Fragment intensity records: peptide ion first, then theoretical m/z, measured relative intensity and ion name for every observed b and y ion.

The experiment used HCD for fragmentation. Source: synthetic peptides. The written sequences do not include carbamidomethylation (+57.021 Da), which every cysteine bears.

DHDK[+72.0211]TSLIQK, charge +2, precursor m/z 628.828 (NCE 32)
147.113 48 y1
253.093 100 b2
275.171 25 y2
368.120 19 b3
378.662 2 b6^2+
388.255 20 y3
501.340 3 y4
568.236 12 b4
571.314 14 y9^2+
588.372 7 y5
669.284 12 b5
689.419 18 y6
756.316 16 b6
869.400 39 b7
889.535 18 y7
982.484 34 b8
1004.562 30 y8
1110.543 8 b9

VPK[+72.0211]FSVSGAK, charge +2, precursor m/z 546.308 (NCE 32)
147.113 11 y1
197.128 5 b2
218.150 2 y2
275.171 4 y3
316.176 1 b5^2+
348.190 12 y7^2+
362.203 5 y4
397.245 7 b3
409.226 2 b7^2+
448.248 3 y8^2+
461.272 3 y5
496.774 100 y9^2+
544.313 1 b4
548.304 7 y6
631.345 2 b5
695.372 21 y7
730.413 1 b6
817.445 64 b7
874.467 1 b8
895.488 13 y8
945.504 1 b9
992.541 8 y9

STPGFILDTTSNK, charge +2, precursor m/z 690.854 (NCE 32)
147.113 70 y1
189.087 40 b2
261.156 8 y2
333.159 1 y6^2+
343.161 2 b4
446.243 10 y8^2+
449.235 15 y4
490.230 7 b5
548.288 8 y10^2+
550.283 17 y5
596.814 100 y11^2+
665.310 31 y6
778.394 83 y7
891.478 36 y8
1033.520 12 b10
1038.547 29 y9
1095.568 48 y10
1192.621 26 y11

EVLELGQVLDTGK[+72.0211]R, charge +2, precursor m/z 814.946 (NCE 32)
175.119 100 y1
229.118 66 b2
342.202 21 b3
432.257 13 y3
471.245 34 b4
533.304 47 y4
584.329 17 b5
700.891 3 y12^2+
769.409 2 b7
860.484 34 y7
868.477 3 b8
988.542 10 y8
1045.564 82 y9
1158.648 30 y10
1287.690 25 y11
1400.774 5 y12

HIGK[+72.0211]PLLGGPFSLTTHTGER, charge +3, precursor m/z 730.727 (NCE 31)
175.119 100 y1
181.095 6 y3^2+
251.150 54 b2
254.648 4 b4^2+
303.174 20 b5^2+
304.162 10 y2
308.172 8 b3
350.672 5 y6^2+
359.716 15 b6^2+
361.183 5 y3
416.258 24 b7^2+
444.769 3 b8^2+
462.231 15 y4
473.279 8 b9^2+
501.254 8 y9^2+
508.288 64 b4
521.806 4 b10^2+
599.290 35 y5
623.315 34 y11^2+
651.826 15 y12^2+
680.336 18 y13^2+
695.398 1 b13^2+
700.337 28 y6
718.425 15 b6
736.878 11 y14^2+
793.420 2 y15^2+
796.446 54 b15^2+
801.385 59 y7
831.509 29 b7
841.947 27 y16^2+
888.530 12 b8
914.469 36 y8
915.499 1 b17^2+
945.552 31 b9
970.515 12 y18^2+
1001.501 27 y9
1027.057 9 y19^2+
1148.569 4 y10
1189.673 3 b11
1245.622 11 y11
1359.665 18 y13
1389.789 2 b13
1472.749 1 y14
1682.886 1 y16

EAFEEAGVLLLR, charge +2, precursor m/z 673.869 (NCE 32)
175.119 31 y1
201.087 24 b2
288.203 7 y2
348.155 25 b3
401.287 23 y3
514.371 97 y4
613.440 11 y5
670.461 50 y6
741.498 100 y7
833.368 8 b8
870.541 74 y8
946.452 15 b9
999.583 68 y9
1146.652 19 y10

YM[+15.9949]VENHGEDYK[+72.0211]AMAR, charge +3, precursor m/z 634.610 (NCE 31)
175.119 100 y1
246.156 3 y2
311.106 34 b2
377.197 33 y3
410.174 6 b3
424.174 9 b7^2+
448.234 43 y4
528.245 15 y8^2+
625.285 20 y10^2+
648.350 48 y5
682.307 29 y11^2+
746.828 35 y12^2+
796.362 63 y13^2+
869.880 90 y14^2+
926.440 32 y7
1112.504 43 y9
1249.563 15 y10
1363.606 8 y11

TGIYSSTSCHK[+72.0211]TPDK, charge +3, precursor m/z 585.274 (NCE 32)
147.113 50 y1
159.076 72 b2
262.140 33 y2
272.160 56 b3
359.193 100 y3
399.211 3 y6^2+
435.224 2 b4
460.240 41 y4
660.356 37 y5
797.368 5 b8
797.415 22 y6
1044.478 3 y8
1294.573 4 b11

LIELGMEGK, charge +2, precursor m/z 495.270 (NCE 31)
147.113 14 y1
204.134 18 y2
227.175 49 b2
317.665 2 y6^2+
333.177 22 y3
356.218 10 b3
438.728 3 y8^2+
464.217 7 y4
469.302 1 b4
521.239 44 y5
526.324 1 b5
634.323 39 y6
657.364 2 b6
763.365 100 y7
843.428 1 b8
876.450 19 y8

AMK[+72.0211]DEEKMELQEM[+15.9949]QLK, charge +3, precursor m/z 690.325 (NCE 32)
147.113 43 y1
203.085 15 b2
260.197 15 y2
268.149 5 y4^2+
332.670 1 y5^2+
388.255 10 y3
396.700 3 y6^2+
403.201 5 b3
452.708 38 b7^2+
453.242 11 y7^2+
518.228 10 b4
535.291 31 y4
582.749 7 b9^2+
639.291 2 b10^2+
647.271 2 b5
664.333 68 y5
703.321 13 b11^2+
776.313 4 b6
776.373 11 y12^2+
792.392 100 y6
904.408 69 b7
905.476 49 y7
933.945 3 y14^2+
999.465 1 y15^2+
1034.519 25 y8
1035.448 24 b8
1164.491 30 b9
1165.559 26 y9
1277.575 2 b10
1405.634 1 b11

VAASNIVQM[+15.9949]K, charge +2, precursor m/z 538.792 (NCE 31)
147.113 11 y1
171.113 100 b2
242.150 20 b3
294.148 21 y2
329.182 6 b4
374.705 3 y6^2+
418.221 3 y7^2+
422.207 17 y3
443.225 4 b5
453.739 2 y8^2+
489.258 1 y9^2+
521.275 46 y4
556.309 5 b6
634.359 11 y5
655.377 1 b7
748.402 17 y6
783.436 1 b8
835.434 24 y7
906.471 40 y8
977.508 17 y9